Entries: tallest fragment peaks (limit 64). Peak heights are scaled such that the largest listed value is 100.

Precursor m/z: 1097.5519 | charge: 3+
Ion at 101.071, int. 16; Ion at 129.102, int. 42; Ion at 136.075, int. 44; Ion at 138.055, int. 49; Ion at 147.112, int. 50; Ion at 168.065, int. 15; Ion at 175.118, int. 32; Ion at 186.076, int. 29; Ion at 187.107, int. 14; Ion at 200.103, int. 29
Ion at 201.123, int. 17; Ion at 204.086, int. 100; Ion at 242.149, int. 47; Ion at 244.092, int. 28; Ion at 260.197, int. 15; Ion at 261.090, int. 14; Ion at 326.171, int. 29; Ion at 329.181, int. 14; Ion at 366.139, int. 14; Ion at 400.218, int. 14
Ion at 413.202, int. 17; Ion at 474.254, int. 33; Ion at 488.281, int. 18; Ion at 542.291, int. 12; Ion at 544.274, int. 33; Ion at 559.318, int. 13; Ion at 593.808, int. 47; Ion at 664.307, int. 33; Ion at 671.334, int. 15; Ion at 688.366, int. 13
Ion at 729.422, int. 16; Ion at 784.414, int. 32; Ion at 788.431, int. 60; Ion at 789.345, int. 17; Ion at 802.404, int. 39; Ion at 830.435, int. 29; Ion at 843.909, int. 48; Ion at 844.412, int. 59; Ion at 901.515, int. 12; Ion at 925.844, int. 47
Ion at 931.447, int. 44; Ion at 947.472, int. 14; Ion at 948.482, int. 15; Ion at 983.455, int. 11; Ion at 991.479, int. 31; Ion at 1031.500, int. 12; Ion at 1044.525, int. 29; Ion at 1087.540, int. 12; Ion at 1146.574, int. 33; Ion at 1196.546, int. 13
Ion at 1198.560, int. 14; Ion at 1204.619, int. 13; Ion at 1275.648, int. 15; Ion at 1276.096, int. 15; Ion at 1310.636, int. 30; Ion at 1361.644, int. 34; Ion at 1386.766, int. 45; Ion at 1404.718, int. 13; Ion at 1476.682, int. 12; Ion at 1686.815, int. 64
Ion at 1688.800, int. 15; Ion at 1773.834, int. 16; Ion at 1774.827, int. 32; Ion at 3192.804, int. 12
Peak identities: y1 +K = 147.112 | y2 +I = 260.197 | y4 +NN = 488.281 | y5 +A = 559.318 | y6 +E = 688.366 | y7 +N = 802.404 | y8 +E = 931.447 | y9 +L = 1044.525 | y12 +SET = 1361.644 | y13 +D = 1476.682 | y15 +PL = 1686.815 | y15++ = 843.909 | y16 +S = 1773.834 | b3 +AGD = 244.092 | b6 +KAV = 542.291 | b7 +E = 671.334 | b8 +I = 784.414 | b9 +Y = 947.472 | b12 +ASV = 1204.619 | b13 +A = 1275.648 | y1-H2O = 129.102 | b11-H2O = 1087.540 | b11-H2O++ = 544.274 | b12-H2O++ = 593.808 | a2 = 101.071 | int(SV) = 187.107 | int(AQ) = 200.103 | int(LS) = 201.123 | int(QL) = 242.149 | int(PLD) = 326.171 | int(QLS) = 329.181 | int(AQLS) = 400.218 | int(SPLD) = 413.202 | immonium Y = 136.075 | y15++ isotope = 844.412 | b9 isotope = 948.482 | y16 isotope = 1774.827
Best hit: AGDKAVEIYASVAQLSPLDSETLENEANNIK isolated at M+1 (65%); else AGDKAVEIYASVAQ[Deamidated]LSPLDSETLENEANNIK (25%)
The 1 Da shift has two readings: isotope or deamidation.

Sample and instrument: The sample analysed here came from Homo sapiens. Sample conditions: method: strong cation exchange fractionation; extract: strong cation exchange peptide fraction; fraction: SCX fraction 5. Cleaved with trypsin. The experiment used HCD for fragmentation.